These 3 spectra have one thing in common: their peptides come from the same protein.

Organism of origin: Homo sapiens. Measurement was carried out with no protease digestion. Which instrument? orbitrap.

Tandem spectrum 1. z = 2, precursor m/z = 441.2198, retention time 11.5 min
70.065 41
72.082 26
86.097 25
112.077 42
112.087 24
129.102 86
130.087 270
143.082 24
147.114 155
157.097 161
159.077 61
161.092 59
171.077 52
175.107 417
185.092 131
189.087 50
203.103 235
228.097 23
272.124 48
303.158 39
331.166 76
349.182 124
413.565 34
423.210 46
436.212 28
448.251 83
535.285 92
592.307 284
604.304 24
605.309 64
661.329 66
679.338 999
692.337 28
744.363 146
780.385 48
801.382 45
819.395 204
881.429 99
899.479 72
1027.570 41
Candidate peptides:
#1 TTSGSVSSR, 0.99
Matched peaks: immonium V at 72.082, immonium R-NH3 at 112.087, int. TS-CO at 161.092, int. TS-H2O at 171.077, a2 at 175.107, b2-H2O at 185.092, int. TS at 189.087, b2 at 203.103, b3-H2O at 272.124, y3 at 349.182, y4 at 448.251, y5 at 535.285, y6 at 592.307, y7-H2O at 661.329, y7 at 679.338, y8 at 780.385, precursor at 881.429

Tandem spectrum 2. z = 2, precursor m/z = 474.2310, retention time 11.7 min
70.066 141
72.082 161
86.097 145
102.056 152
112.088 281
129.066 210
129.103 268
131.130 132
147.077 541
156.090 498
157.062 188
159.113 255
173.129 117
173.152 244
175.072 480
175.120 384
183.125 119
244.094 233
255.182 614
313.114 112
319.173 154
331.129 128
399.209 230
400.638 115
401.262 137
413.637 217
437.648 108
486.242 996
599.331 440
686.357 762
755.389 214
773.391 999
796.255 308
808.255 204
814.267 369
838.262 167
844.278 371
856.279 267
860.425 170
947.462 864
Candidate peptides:
#1 SSSSLSSHR, 0.99
Matched peaks: immonium L/I at 86.097, immonium R-NH3 at 112.088, a2 at 147.077, b2-H2O at 157.062, b2 at 175.072, y1 at 175.120, b3-H2O at 244.094, b4-H2O at 331.129, y3 at 399.209, y4 at 486.242, y5 at 599.331, y6 at 686.357, y7-H2O at 755.389, y7 at 773.391, y8 at 860.425, precursor at 947.462

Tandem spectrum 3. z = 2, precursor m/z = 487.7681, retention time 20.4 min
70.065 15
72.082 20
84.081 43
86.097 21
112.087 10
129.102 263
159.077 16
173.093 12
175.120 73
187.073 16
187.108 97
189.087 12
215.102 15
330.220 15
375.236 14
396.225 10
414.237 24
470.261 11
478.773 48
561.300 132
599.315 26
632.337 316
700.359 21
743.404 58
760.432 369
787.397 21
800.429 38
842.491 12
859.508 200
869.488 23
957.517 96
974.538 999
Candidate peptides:
#1 DVKAGETVR, 0.99
Matched peaks: immonium V at 72.082, immonium K-NH3 at 84.081, immonium R-NH3 at 112.087, int. GE-CO at 159.077, y1 at 175.120, int. GE at 187.073, a2 at 187.108, b2 at 215.102, y3 at 375.236, b4-H2O at 396.225, b4 at 414.237, y5 at 561.300, y6 at 632.337, y7-NH3 at 743.404, y7 at 760.432, y8 at 859.508

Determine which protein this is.
Nuclear receptor corepressor 1 (NCOR1, O75376).